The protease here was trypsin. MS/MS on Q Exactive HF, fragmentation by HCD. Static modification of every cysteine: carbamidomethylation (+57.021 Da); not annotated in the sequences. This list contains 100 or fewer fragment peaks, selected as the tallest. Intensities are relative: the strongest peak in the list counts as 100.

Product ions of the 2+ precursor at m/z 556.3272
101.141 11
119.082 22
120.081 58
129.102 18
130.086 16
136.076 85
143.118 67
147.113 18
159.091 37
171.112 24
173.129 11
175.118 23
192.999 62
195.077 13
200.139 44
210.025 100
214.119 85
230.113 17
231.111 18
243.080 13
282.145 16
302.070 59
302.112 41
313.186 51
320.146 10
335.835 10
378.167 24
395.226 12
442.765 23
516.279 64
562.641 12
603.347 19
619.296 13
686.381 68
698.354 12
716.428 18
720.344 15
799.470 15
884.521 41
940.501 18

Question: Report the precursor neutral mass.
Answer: M = (m/z − 1.00728) × 2 = 1110.640 Da.

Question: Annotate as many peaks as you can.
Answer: 147.113 y1+ +K | 516.279 y5+ | 686.381 y7+ +GL | 799.470 y8+ +L | 214.119 b2+ +VN | 313.186 b3+ +V | 129.102 y1-H2O+ | 130.086 y1-NH3+

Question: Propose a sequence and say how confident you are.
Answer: VNVLGLPANSK
Reliability: very high

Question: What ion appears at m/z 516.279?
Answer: m/z 516.279 is y5+: the last 5 residues (PANSK), charge 1+.

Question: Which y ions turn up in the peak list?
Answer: y1, y5, y7 and y8.

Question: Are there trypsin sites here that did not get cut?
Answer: None.